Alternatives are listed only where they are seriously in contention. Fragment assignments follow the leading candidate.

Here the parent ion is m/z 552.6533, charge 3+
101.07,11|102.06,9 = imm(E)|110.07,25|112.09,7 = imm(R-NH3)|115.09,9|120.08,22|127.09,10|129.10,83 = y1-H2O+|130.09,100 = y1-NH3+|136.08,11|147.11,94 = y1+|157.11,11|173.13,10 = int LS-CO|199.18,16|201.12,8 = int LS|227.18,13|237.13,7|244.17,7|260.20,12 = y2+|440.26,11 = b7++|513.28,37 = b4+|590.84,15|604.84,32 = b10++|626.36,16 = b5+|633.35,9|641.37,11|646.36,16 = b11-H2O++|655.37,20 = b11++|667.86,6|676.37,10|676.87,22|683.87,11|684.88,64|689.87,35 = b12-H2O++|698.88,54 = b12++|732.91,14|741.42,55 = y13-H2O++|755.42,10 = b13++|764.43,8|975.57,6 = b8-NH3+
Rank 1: RNLELPRLSETSIK
Confidence: 99%
Modifications: none
Calculated monoisotopic mass: 1654.9366 Da
Precursor mass error: +0.9 ppm
Source protein: LIM domain and actin-binding protein 1 (Lima1, Q9ERG0)
Residues: 255-268
Organism: Mus musculus
Precursor neutral mass: 1654.938 Da

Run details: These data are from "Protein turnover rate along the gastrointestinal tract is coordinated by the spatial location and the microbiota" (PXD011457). The sample is from Mus musculus. Conditions of this sample: fraction: SAX fraction pH 11. Proteins were subjected to digestion with trypsin. Ions fragmented via HCD.